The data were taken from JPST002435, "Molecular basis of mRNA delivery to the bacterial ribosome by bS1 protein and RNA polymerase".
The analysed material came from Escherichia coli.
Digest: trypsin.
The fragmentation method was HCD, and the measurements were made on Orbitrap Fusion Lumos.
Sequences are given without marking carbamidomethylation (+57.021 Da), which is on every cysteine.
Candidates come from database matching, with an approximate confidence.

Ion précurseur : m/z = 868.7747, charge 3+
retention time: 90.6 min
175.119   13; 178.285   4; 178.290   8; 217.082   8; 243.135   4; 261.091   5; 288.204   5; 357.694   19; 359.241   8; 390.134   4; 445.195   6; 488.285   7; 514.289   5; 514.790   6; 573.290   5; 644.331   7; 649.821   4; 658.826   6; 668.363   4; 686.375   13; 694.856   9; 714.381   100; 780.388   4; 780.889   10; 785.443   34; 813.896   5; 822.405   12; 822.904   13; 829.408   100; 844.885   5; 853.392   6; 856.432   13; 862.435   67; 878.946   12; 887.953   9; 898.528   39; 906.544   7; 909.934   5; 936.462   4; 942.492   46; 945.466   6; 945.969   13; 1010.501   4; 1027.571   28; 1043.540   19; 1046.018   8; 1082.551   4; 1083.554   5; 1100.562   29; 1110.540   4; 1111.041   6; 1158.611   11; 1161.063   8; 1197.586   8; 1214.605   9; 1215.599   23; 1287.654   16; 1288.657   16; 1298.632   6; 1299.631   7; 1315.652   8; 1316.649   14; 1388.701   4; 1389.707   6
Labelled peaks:
1287.654: y11
644.331: y11^2
945.969: y16^2
1010.501: y17^2 +E
1046.018: y18^2 +A
1110.540: y19^2 +E
1161.063: y20^2 +T
514.289: b5
1111.041: y19^2 iso1
1288.657: y11 iso1
Top candidate: GLLTEAELDDIFSVQNLMHPAYK
ID confidence: 90%
Molecular formula: C117H182N28O37S
Calculated monoisotopic mass: 2603.2941 Da
Bonds covered: 6 of 22
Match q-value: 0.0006
Source protein: Aspartate ammonia-lyase (aspA, Q8XDS0)
Location: 446-468
Taxon: Escherichia coli
Measured neutral mass: 2603.302 Da
Further peaks fit a co-eluting peptide: TDLDKLVIEMETNGTIDPEEAIR, 3+, precursor 868.11. Ions: y1 175.119, b2 217.082, y2 288.204, y3 359.241, b4 445.195, y4 488.285, b5 573.290, b6 686.375, y6 714.381, b7 785.443, y7 829.408, b8 898.528, y8 942.492, b9 1027.571, y9 1043.540, y10 1100.562, b10 1158.611, y11 1214.605, y12 1315.652, b12 1388.701